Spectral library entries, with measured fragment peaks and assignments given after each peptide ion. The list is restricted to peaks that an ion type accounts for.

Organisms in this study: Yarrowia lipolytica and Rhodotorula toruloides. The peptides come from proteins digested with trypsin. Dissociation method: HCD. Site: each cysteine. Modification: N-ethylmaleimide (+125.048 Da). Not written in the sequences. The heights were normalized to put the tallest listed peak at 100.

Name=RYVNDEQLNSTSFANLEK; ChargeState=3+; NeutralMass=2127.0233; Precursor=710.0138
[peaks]
147.112 ... 5 = y_1
202.082 ... 4 = internal NS
228.133 ... 6 = internal LN
240.097 ... 3 = internal EQ-H2O
245.076 ... 4 = internal DE
258.108 ... 3 = internal EQ
258.144 ... 4 = y_2-H2O
276.154 ... 5 = y_2
320.172 ... 4 = b_2
324.658 ... 3 = b_5^2
380.666 ... 4 = b_6-NH3^2
389.179 ... 16 = b_6^2
389.239 ... 5 = y_3
419.240 ... 13 = b_3
444.696 ... 3 = b_7-NH3^2
453.209 ... 10 = b_7^2
503.282 ... 11 = y_4
509.751 ... 11 = b_8^2
533.281 ... 14 = b_4
546.770 ... 3 = y_10-H2O^2
566.770 ... 3 = b_9^2
574.319 ... 15 = y_5
601.284 ... 7 = b_10-H2O^2
603.804 ... 3 = y_11-NH3^2
610.288 ... 12 = b_10^2
648.309 ... 35 = b_5
704.006 ... 5 = p-H2O^3
721.385 ... 23 = y_6
749.357 ... 3 = a_6
777.352 ... 44 = b_6
808.419 ... 46 = y_7
877.417 ... 6 = a_7
887.403 ... 3 = b_7-H2O
905.409 ... 100 = b_7
909.464 ... 31 = y_8
990.495 ... 9 = a_8
996.497 ... 35 = y_9
1018.492 ... 32 = b_8
1092.530 ... 10 = y_10-H2O
1093.516 ... 16 = y_10-NH3
1110.539 ... 48 = y_10
1132.538 ... 12 = b_9
1206.601 ... 6 = y_11-NH3
1219.566 ... 4 = b_10
1223.620 ... 11 = y_11
$$$$
Estimated confidence: near certain

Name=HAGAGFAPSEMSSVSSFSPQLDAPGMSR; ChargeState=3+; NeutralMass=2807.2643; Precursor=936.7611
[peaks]
120.081 ... 9 = Imm-F
209.102 ... 6 = b_2
226.118 ... 17 = internal PQ
262.151 ... 11 = y_2
463.208 ... 9 = b_10^2
528.733 ... 14 = b_11^2
536.265 ... 41 = y_10^2
541.256 ... 20 = b_6
547.266 ... 61 = y_5
563.243 ... 9 = b_12-H2O^2
572.248 ... 8 = b_12^2
579.783 ... 11 = y_11^2
606.760 ... 13 = b_13-H2O^2
612.288 ... 49 = b_7
618.304 ... 43 = y_6
656.289 ... 16 = b_14-H2O^2
656.796 ... 17 = b_14-H2O^2+i
665.297 ... 6 = b_14^2
699.811 ... 7 = b_15-H2O^2
733.329 ... 31 = y_7
796.366 ... 6 = b_9
846.413 ... 21 = y_8
869.383 ... 7 = b_18^2
925.414 ... 30 = b_10
931.078 ... 6 = p-NH3^3
1056.464 ... 8 = b_11
1071.523 ... 100 = y_10
1143.479 ... 10 = b_12
1158.557 ... 64 = y_11
1212.509 ... 22 = b_13-H2O
1230.531 ... 14 = b_13
1305.625 ... 27 = y_12
1311.577 ... 9 = b_14-H2O
1329.589 ... 14 = b_14
1392.656 ... 18 = y_13
1416.633 ... 7 = b_15
1479.687 ... 27 = y_14
1485.635 ... 9 = b_16-H2O
1650.709 ... 12 = b_17
1737.741 ... 10 = b_18
$$$$
Estimated confidence: near certain

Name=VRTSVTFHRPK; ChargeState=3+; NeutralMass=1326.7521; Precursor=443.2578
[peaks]
110.071 ... 23 = Imm-H
120.080 ... 53 = b_2-NH3^2
129.102 ... 16 = y_1-H2O
173.128 ... 12 = internal VT-CO
201.123 ... 7 = internal VT
239.149 ... 6 = b_2-NH3
244.166 ... 15 = y_2
269.166 ... 47 = y_4^2
294.167 ... 12 = internal HR
322.690 ... 11 = b_6^2
342.701 ... 44 = y_5^2
384.220 ... 6 = y_6-H2O^2
393.223 ... 28 = y_6^2
400.267 ... 27 = y_3
426.249 ... 5 = b_4-H2O
433.757 ... 5 = y_7-H2O^2
437.255 ... 29 = p-H2O^3
437.582 ... 15 = p-NH3^3
441.237 ... 8 = internal FHR
515.331 ... 22 = a_5
520.299 ... 5 = y_4-NH3
536.796 ... 5 = y_9^2
537.325 ... 100 = y_4
542.805 ... 17 = b_9^2
543.325 ... 53 = b_5
606.337 ... 5 = y_10-NH3^2
616.380 ... 7 = a_6
626.363 ... 23 = b_6-H2O
644.372 ... 40 = b_6
684.393 ... 78 = y_5
763.445 ... 13 = a_7
785.442 ... 28 = y_6
791.440 ... 21 = b_7
$$$$
Estimated confidence: near certain